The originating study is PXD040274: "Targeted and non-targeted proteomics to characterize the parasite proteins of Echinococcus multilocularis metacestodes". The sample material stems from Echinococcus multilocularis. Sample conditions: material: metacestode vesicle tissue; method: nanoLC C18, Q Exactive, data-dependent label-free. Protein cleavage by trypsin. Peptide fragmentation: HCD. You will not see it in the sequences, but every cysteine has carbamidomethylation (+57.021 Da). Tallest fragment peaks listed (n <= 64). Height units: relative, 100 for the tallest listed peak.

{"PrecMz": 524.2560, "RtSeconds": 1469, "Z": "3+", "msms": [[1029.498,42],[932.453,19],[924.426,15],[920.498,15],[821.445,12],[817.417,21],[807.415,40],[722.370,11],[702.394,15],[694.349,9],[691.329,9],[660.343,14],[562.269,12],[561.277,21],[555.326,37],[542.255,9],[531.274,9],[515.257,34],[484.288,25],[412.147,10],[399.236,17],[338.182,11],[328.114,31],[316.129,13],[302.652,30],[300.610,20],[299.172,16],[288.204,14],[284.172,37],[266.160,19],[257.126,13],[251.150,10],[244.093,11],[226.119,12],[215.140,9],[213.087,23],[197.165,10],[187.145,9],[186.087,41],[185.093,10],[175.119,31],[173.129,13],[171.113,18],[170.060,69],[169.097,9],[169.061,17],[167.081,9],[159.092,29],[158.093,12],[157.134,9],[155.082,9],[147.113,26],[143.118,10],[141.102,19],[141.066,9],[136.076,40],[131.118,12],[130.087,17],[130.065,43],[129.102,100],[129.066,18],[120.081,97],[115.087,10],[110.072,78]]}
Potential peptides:
1) IGQAGDPDDFASIHK 99%
Elemental formula: C68H103N19O24; Theoretical neutral mass: 1569.7423 Da; Error: +2.4 ppm; Intensity explained: 48%; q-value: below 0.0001; Measured neutral mass: 1569.746 Da; Order not fixed by the main ion series: I1-G2, A4-D6, S12-I13
Matched peaks:
  129.10 y1-H2O
  120.08 imm(F)
  110.07 imm(H)
  1029.50 y9
  284.17 y2
  555.33 y5
  515.26 y9 2+
  328.11 int DPD
  147.11 y1
  484.29 y4
  817.42 y7
  266.16 y2-H2O
  932.45 y8
  171.11 b2
  130.09 y1-NH3
  299.17 b3
  702.39 y6
  257.13 int GQA
  338.18 int SIH
  244.09 int AGD
  143.12 a2
  542.26 b6
Probable co-eluting peptide: KLFVGGNWK, 2+, precursor 524.80. Ions: y5 561.28, y6 660.34, y7 807.42, y8 920.50